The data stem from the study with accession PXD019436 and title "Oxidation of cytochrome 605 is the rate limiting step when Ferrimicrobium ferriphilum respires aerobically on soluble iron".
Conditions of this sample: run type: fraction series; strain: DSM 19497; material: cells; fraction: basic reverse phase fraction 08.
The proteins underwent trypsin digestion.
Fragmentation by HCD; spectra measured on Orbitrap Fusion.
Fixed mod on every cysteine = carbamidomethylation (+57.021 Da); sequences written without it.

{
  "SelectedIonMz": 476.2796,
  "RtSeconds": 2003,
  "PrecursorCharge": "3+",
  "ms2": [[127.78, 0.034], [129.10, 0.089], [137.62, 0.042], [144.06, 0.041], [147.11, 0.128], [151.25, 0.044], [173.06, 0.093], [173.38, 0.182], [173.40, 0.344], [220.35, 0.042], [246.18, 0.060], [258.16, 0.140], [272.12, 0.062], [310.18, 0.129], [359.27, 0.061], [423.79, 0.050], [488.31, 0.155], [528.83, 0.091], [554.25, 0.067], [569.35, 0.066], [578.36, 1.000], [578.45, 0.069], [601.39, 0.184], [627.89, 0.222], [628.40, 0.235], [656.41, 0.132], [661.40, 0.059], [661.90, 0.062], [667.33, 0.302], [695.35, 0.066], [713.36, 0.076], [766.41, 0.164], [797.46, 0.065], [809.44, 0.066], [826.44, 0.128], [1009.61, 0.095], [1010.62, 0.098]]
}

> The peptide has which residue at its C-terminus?
Lysine, i.e. K.

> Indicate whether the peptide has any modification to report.
No, nothing to report.

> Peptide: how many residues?
A total of 13 residues.

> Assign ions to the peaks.
129.10 is y1-H2O; 147.11 is y1; 173.06 is b2; 246.18 is y2; 272.12 is b3; 359.27 is y3; 488.31 is y4; 528.83 is y9(2+); 569.35 is y10-H2O(2+); 578.36 is y10(2+); 601.39 is y5; 627.89 is y11(2+); 628.40 is y11(2+) isotope; 656.41 is y12(2+); 695.35 is b7-H2O; 713.36 is b7; 826.44 is b8

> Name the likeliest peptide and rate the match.
DGVVRGEIIELVK
Confidence: 99%
Close rivals: none found

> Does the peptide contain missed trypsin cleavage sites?
1 in total, after R5.

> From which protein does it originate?
30S ribosomal protein S1 (rpsA, A0A0D8FSJ1), residues 130 to 142.

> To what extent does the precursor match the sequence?
Error -1.5 ppm vs. calculated m/z 476.2803.

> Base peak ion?
m/z 578.36: y10(2+), the last 10 residues (VRGEIIELVK), charge 2+.